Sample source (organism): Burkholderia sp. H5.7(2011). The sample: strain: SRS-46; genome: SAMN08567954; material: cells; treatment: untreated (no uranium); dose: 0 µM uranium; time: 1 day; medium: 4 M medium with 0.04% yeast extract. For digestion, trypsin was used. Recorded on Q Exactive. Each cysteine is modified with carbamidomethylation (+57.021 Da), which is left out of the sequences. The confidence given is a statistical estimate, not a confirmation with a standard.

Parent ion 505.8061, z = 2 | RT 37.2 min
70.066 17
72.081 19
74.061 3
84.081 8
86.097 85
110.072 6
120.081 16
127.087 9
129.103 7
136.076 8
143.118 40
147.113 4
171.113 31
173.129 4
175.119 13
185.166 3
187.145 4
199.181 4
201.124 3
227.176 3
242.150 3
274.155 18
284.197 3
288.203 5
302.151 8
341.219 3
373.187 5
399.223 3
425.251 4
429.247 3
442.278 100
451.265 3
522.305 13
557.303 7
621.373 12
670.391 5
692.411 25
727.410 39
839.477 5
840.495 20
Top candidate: AVIGLDPGLR
Match probability: 0.99
Modifications: none | Theoretical neutral mass: 1009.5920 Da | Observed mass: 1009.598 Da | Order taken from the database: A1-V2, P7-G8
Assigned peaks: imm. P at 70.066; imm. V at 72.081; imm. L/I at 86.097; a2 at 143.118; b2 at 171.113; y1 at 175.119; b3 at 284.197; y2 at 288.203; b4 at 341.219; internal IGLD at 399.223; y4-17 at 425.251; y4 at 442.278; y5 at 557.303; y6 at 670.391; y7 at 727.410; y8 at 840.495